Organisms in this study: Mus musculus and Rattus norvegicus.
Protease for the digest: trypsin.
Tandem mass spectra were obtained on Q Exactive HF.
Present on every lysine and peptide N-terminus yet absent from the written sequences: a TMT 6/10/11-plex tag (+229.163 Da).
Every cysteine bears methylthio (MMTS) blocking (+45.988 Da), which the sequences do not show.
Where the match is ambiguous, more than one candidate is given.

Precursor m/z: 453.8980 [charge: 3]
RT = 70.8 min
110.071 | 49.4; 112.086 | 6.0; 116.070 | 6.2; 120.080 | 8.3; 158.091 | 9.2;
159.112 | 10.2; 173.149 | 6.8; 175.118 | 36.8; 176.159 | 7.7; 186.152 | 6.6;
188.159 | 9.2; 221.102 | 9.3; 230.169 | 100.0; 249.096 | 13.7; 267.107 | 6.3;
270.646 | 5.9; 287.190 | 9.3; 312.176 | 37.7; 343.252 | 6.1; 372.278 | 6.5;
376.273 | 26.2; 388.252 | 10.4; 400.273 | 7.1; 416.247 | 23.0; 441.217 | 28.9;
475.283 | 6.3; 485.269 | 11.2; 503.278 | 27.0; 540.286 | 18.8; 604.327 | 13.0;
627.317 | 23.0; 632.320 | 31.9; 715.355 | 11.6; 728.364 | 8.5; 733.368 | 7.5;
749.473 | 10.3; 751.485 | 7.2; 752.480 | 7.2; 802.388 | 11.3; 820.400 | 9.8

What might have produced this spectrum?
WSETSVEHR
ID confidence: 99%

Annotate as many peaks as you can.
y1 +R	175.118
y2 +H	312.176
y3 +E	441.217
y4 +V	540.286
y4^2+	270.646
y5 +S	627.317
y6 +T	728.364
b1 +W	416.247
b2 +S	503.278
b3 +E	632.320
b4 +T	733.368
b5 +S	820.400
y1-NH3	158.091
b2-H2O	485.269
b4-H2O	715.355
b5-H2O	802.388
a1	388.252
a2	475.283
a3	604.327
internal-EH-H2O	249.096
internal-EH	267.107
immonium H	110.071
immonium R-NH3	112.086
whole tag	230.169

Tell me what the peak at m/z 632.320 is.
m/z 632.320 = b3; the first 3 residues (WSE), charge 1+.